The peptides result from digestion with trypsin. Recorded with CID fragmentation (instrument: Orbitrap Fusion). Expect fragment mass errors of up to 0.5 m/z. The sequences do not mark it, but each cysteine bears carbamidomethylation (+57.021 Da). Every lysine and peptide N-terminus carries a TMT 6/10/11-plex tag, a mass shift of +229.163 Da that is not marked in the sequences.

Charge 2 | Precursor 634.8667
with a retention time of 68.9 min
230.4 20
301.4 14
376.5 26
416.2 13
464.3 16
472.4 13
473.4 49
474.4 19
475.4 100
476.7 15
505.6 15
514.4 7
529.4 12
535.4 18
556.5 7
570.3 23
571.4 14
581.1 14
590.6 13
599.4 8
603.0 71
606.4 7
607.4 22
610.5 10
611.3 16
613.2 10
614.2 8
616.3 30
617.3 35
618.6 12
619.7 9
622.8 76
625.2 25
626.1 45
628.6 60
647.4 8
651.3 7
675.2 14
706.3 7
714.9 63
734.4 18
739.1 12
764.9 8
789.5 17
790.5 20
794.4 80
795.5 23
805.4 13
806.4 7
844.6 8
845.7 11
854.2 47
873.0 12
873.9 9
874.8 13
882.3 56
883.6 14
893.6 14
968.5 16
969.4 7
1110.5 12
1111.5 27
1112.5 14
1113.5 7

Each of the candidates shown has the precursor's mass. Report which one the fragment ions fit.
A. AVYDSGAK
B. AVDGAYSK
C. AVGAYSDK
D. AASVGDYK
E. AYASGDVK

E
Matched fragment ions of the b and y series: 6 for A, 6 for B, 4 for C, 4 for D and 13 for E.

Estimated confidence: very high, 99%
Ion assignments: {"301.4": "b1", "376.5": "y1", "464.3": "b2", "475.4": "y2", "535.4": "b3", "590.6": "y3", "626.1": "p-H2O²⁺", "647.4": "y4", "651.3": "a5", "734.4": "y5", "794.4": "b6", "795.5": "b6 isotope", "805.4": "y6", "806.4": "y6 isotope", "893.6": "b7", "968.5": "y7", "969.4": "y7 isotope"}